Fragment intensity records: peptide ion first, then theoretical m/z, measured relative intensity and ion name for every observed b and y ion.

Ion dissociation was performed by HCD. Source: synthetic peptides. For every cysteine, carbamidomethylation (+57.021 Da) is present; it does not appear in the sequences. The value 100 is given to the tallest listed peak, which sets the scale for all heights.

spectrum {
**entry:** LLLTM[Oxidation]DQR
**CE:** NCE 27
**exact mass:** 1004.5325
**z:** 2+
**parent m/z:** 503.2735
M/Z | RelativeIntensity [%] | label
175.12 | 2.1 | y1
227.18 | 60.5 | b2
283.12 | 0.8 | y4++
303.18 | 20.7 | y2
333.65 | 6.5 | y5++
340.26 | 4.6 | b3
390.19 | 27.7 | y6++
418.20 | 4.8 | y3
441.31 | 1.4 | b4
446.73 | 6.4 | y7++
565.24 | 14.9 | y4
588.34 | 0.3 | b5
666.29 | 56.9 | y5
703.37 | 1.2 | b6
779.37 | 100.0 | y6
892.46 | 12.5 | y7
}

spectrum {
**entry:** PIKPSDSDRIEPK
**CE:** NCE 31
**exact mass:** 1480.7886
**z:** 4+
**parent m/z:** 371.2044
M/Z | RelativeIntensity [%] | label
147.11 | 34.0 | y1
211.14 | 15.5 | b2
244.17 | 100.0 | y2
319.68 | 10.5 | b6++
321.70 | 3.8 | y5++
332.84 | 35.7 | b9+++
339.24 | 6.8 | b3
370.54 | 13.4 | b10+++
381.86 | 7.0 | y10+++
413.55 | 51.7 | b11+++
422.73 | 17.8 | y7++
424.56 | 10.4 | y11+++
445.90 | 3.3 | b12+++
480.24 | 10.6 | y8++
498.76 | 11.2 | b9++
523.76 | 14.9 | y9++
555.30 | 4.0 | b10++
572.29 | 100.0 | y10++
619.82 | 11.4 | b11++
636.33 | 6.5 | y11++
642.39 | 3.8 | y5
844.45 | 6.4 | y7
959.48 | 6.5 | y8
1046.51 | 13.1 | y9
}

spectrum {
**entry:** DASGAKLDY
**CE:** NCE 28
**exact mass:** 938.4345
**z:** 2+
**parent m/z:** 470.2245
M/Z | RelativeIntensity [%] | label
182.08 | 34.3 | y1
187.07 | 61.1 | b2
274.10 | 8.4 | b3
297.11 | 9.8 | y2
331.12 | 1.8 | b4
377.19 | 9.3 | y7++
379.69 | 0.5 | b8++
402.16 | 4.0 | b5
410.19 | 2.0 | y3
412.71 | 0.5 | y8++
530.26 | 1.4 | b6
538.29 | 15.8 | y4
609.32 | 14.7 | y5
643.34 | 7.5 | b7
666.35 | 45.2 | y6
753.38 | 100.0 | y7
758.37 | 24.2 | b8
824.41 | 0.7 | y8
}

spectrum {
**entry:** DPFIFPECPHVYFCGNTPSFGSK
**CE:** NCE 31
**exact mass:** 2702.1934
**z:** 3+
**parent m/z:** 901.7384
M/Z | RelativeIntensity [%] | label
147.11 | 2.9 | y1
213.09 | 23.5 | b2
234.14 | 2.8 | y2
291.17 | 8.5 | y3
360.16 | 100.0 | b3
438.23 | 5.8 | y4
473.24 | 23.6 | b4
525.27 | 2.0 | y5
620.31 | 9.7 | b5
622.32 | 27.4 | y6
723.37 | 4.7 | y7
800.86 | 4.3 | y14++
849.39 | 6.2 | y15++
894.43 | 4.7 | y9
929.41 | 5.0 | y16++
1042.45 | 23.0 | y18++
1054.46 | 5.4 | y10
1115.99 | 17.1 | y19++
1201.53 | 6.0 | y11
1364.59 | 13.4 | y12
1463.66 | 4.5 | y13
1697.77 | 4.0 | y15
}

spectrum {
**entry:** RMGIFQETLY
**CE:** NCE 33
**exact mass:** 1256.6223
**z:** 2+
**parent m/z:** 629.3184
M/Z | RelativeIntensity [%] | label
182.08 | 63.5 | y1
288.15 | 4.9 | b2
295.17 | 35.2 | y2
303.17 | 9.7 | b5++
345.17 | 3.3 | b3
367.19 | 13.3 | b6++
396.21 | 1.7 | y3
431.72 | 14.9 | b7++
458.25 | 72.2 | b4
482.24 | 16.6 | b8++
525.26 | 0.6 | y4
538.78 | 1.5 | b9++
605.32 | 84.5 | b5
653.31 | 0.4 | y5
733.38 | 71.9 | b6
862.42 | 74.4 | b7
963.47 | 100.0 | b8
1076.56 | 39.8 | b9
}

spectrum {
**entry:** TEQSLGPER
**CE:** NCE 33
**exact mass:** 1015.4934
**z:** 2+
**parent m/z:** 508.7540
M/Z | RelativeIntensity [%] | label
175.12 | 15.9 | y1
231.10 | 51.2 | b2
359.16 | 14.1 | b3
401.21 | 21.5 | y3
446.19 | 4.9 | b4
458.23 | 100.0 | y8++
458.24 | 100.0 | y4
571.32 | 39.1 | y5
658.35 | 88.0 | y6
786.41 | 92.0 | y7
}

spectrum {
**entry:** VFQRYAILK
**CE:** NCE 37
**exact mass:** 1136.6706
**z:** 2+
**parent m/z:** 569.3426
M/Z | RelativeIntensity [%] | label
147.11 | 77.5 | y1
247.14 | 6.1 | b2
260.20 | 45.9 | y2
266.16 | 0.8 | b4++
347.69 | 2.9 | b5++
373.28 | 4.2 | y3
375.20 | 2.3 | b3
383.21 | 9.7 | b6++
439.75 | 0.7 | b7++
444.32 | 2.2 | y4
446.27 | 1.8 | y7++
496.29 | 0.2 | b8++
519.81 | 10.2 | y8++
531.30 | 15.1 | b4
607.38 | 2.5 | y5
694.37 | 10.1 | b5
763.48 | 6.1 | y6
765.40 | 88.0 | b6
878.49 | 100.0 | b7
891.54 | 16.0 | y7
991.57 | 22.9 | b8
1038.61 | 12.2 | y8
}

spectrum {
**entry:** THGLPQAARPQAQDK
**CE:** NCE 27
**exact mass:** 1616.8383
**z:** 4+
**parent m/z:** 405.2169
M/Z | RelativeIntensity [%] | label
147.11 | 14.6 | y1
239.11 | 12.6 | b2
253.64 | 7.3 | b5++
262.14 | 8.0 | y2
296.14 | 31.8 | b3
317.67 | 1.9 | b6++
343.68 | 0.8 | y6++
390.20 | 2.6 | y3
403.88 | 7.9 | y11+++
409.22 | 70.8 | b4
410.22 | 17.2 | b12+++
421.73 | 2.7 | y7++
457.25 | 29.5 | y8++
461.24 | 2.0 | y4
492.76 | 100.0 | y9++
506.27 | 7.9 | y14+++
506.27 | 7.9 | b5
556.79 | 13.7 | y10++
634.33 | 3.2 | b6
686.35 | 4.5 | y6
}

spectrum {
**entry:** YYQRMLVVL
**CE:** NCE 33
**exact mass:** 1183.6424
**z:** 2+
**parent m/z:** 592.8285
M/Z | RelativeIntensity [%] | label
132.10 | 14.2 | y1
231.17 | 25.6 | y2
306.15 | 2.2 | b4++
371.67 | 3.1 | b5++
428.21 | 5.4 | b6++
611.29 | 9.5 | b4
730.46 | 3.2 | y6
742.33 | 10.8 | b5
855.42 | 48.9 | b6
858.52 | 15.5 | y7
954.49 | 100.0 | b7
1021.59 | 4.9 | y8
1053.56 | 18.1 | b8
}

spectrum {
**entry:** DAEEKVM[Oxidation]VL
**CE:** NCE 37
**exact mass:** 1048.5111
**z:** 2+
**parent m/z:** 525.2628
M/Z | RelativeIntensity [%] | label
132.10 | 50.5 | y1
187.07 | 100.0 | b2
231.17 | 29.2 | y2
316.11 | 22.0 | b3
378.21 | 14.4 | y3
445.16 | 17.1 | b4
477.27 | 4.9 | y4
573.25 | 13.0 | b5
605.37 | 18.1 | y5
672.32 | 47.7 | b6
734.41 | 13.5 | y6
819.36 | 32.3 | b7
863.45 | 11.6 | y7
918.42 | 4.2 | b8
}

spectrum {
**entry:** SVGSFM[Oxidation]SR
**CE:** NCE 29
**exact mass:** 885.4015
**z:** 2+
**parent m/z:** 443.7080
M/Z | RelativeIntensity [%] | label
175.12 | 5.3 | y1
187.11 | 28.1 | b2
244.13 | 3.4 | b3
262.15 | 2.7 | y2
278.63 | 2.4 | y4++
322.15 | 1.8 | y5++
350.66 | 0.7 | y6++
400.19 | 0.5 | y7++
409.19 | 4.5 | y3
556.25 | 9.1 | y4
643.29 | 9.2 | y5
700.31 | 100.0 | y6
}